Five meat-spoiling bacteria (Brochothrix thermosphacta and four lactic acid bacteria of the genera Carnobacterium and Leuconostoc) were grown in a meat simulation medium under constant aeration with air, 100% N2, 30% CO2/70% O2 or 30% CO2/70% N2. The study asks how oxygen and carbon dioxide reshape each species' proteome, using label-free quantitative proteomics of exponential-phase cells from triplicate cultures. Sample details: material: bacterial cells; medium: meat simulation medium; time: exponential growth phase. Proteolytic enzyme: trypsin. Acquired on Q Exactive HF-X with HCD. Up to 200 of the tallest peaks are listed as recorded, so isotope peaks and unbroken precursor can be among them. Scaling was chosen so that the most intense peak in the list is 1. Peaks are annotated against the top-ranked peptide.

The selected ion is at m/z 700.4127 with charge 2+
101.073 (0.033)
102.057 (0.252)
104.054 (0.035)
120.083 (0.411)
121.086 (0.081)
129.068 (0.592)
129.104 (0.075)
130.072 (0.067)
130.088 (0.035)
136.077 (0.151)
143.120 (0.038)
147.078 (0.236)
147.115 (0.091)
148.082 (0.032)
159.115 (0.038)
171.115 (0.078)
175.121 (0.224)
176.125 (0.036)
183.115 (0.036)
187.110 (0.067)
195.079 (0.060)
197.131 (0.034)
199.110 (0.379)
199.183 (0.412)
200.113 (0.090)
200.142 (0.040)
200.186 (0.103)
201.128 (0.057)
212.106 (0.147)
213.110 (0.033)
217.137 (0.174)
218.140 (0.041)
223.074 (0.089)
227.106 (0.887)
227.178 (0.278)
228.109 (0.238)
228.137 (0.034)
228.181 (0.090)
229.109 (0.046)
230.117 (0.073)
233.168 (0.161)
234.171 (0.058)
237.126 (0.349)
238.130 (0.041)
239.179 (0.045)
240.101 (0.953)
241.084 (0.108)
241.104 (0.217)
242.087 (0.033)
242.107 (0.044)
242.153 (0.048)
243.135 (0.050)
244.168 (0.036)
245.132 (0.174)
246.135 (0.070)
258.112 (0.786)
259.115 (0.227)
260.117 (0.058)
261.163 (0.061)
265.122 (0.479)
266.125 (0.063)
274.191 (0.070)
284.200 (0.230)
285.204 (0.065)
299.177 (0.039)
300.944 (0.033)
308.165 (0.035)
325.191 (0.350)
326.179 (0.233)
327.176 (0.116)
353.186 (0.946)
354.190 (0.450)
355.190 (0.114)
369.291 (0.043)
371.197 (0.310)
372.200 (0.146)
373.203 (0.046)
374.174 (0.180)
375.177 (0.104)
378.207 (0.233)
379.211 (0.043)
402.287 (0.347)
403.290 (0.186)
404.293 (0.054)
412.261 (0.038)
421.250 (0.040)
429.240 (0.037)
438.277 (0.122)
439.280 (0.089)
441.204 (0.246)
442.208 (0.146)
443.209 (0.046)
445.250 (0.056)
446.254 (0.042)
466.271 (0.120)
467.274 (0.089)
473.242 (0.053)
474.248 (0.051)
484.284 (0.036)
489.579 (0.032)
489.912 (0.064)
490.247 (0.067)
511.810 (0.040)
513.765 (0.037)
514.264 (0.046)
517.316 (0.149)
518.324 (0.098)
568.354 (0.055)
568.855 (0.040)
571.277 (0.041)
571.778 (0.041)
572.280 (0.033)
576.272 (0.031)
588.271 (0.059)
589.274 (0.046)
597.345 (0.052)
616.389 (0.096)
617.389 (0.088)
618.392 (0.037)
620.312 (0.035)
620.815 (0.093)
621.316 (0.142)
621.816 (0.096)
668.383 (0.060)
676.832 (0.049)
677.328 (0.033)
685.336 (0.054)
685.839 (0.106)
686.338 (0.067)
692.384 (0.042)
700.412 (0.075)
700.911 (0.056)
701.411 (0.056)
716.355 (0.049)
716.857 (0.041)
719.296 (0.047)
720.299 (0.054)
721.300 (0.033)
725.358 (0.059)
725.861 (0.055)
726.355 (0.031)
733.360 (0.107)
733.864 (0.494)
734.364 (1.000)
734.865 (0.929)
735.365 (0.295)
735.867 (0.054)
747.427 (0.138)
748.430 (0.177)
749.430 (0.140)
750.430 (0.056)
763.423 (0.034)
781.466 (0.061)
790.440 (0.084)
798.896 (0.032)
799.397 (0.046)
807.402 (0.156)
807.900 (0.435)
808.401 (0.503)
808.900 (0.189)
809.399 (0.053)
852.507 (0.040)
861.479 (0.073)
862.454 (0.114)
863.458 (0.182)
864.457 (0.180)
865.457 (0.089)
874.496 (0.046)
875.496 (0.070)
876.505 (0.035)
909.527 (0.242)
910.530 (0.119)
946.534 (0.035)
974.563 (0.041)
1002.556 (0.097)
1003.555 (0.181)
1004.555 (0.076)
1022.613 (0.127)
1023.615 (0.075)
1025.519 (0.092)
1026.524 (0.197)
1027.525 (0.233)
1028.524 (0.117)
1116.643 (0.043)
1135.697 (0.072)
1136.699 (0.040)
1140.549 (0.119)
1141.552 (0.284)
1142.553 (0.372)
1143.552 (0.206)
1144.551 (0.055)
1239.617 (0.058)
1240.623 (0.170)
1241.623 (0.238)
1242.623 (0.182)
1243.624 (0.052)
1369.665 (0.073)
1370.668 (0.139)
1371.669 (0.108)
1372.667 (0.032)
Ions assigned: 147.115 [y1 +K]; 597.345 [y5]; 668.383 [y6 +A]; 781.466 [y7 +L]; 852.507 [y8 +A]; 909.527 [y9 +G]; 1022.613 [y10 +L]; 511.810 [y10++]; 1135.697 [y11 +L]; 568.354 [y11++]; 265.122 [b2 +TY]; 378.207 [b3 +L]; 129.104 [y1-H2O]; 130.088 [y1-NH3]; 200.142 [y2-H2O]; 201.128 [y2-NH3]; 326.179 [y6-NH3++]; 237.126 [a2]; 700.412 [p++]; 102.057 [imm. E]; 136.077 [imm. Y]; 238.130 [a2 13C]; 266.125 [b2 13C]; 379.211 [b3 13C]; 568.855 [y11++ 13C]; 700.911 [p++ 13C]; 701.411 [p++ 13C2]; 910.530 [y9 13C]; 1023.615 [y10 13C]; 1136.699 [y11 13C]
Best match: TYLLGALAHELAK
Reliability: 90%
Mods: none; Molecular formula: C65H106N16O18; Calculated monoisotopic mass: 1398.7871 Da; Precursor mass error: +17.0 ppm; Bond coverage: 8 of 12; Residues the ladder does not order: T1-Y2, H9-A12
Probable co-eluting peptide: EQLIFPEVDYDMVDKVR (3+), giving 175.121 [y1]; 258.112 [b2]; 274.191 [y2]; 371.197 [b3]; 402.287 [y3]; 484.284 [b4]; 517.316 [y4]; 616.389 [y5]; 747.427 [y6]; 862.454 [y7]; 1025.519 [y8]; 1140.549 [y9]; 1239.617 [y10]